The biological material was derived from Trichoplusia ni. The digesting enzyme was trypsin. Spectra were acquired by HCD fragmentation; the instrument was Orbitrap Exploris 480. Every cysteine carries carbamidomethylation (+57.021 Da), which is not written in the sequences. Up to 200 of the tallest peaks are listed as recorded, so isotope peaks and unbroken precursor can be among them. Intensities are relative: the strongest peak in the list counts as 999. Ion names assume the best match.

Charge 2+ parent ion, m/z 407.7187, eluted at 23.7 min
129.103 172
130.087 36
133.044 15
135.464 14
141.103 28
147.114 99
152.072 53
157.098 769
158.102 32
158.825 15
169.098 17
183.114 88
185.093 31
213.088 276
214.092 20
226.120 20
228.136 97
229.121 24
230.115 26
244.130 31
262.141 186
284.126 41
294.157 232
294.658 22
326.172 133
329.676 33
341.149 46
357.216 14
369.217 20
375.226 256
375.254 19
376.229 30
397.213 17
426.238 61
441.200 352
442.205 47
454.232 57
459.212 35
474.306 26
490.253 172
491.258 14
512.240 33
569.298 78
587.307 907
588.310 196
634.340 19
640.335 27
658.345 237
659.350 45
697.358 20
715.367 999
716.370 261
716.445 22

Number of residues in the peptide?
The peptide has 8 residues.

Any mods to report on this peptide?
No, nothing to report.

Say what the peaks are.
147.114 -> y1 +K, 262.141 -> y2 +D, 375.226 -> y3 +L, 490.253 -> y4 +D, 587.307 -> y5 +P, 294.157 -> y5^2+, 658.345 -> y6 +A, 329.676 -> y6^2+, 715.367 -> y7 +G, 157.098 -> b2 +VG, 228.136 -> b3 +A, 130.087 -> y1-NH3, 244.130 -> y2-H2O, 357.216 -> y3-H2O, 569.298 -> y5-H2O, 640.335 -> y6-H2O, 697.358 -> y7-H2O, 129.103 -> a2, 141.103 -> int. AP-CO, 169.098 -> int. AP, 185.093 -> int. PD-CO, 213.088 -> int. PD, 226.120 -> int. GAP, 229.121 -> int. DL, 284.126 -> int. APD, 326.172 -> int. PDL, 341.149 -> int. GAPD, 397.213 -> int. APDL, 441.200 -> int. PDLD, 158.102 -> b2 isotope, 214.092 -> int. PD isotope, 294.658 -> y5^2+ isotope, 376.229 -> y3 isotope, 442.205 -> int. PDLD isotope, 491.258 -> y4 isotope, 588.310 -> y5 isotope, 659.350 -> y6 isotope, 716.370 -> y7 isotope

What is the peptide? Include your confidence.
VGAPDLDK
Match confidence: 99%
Close rivals: none found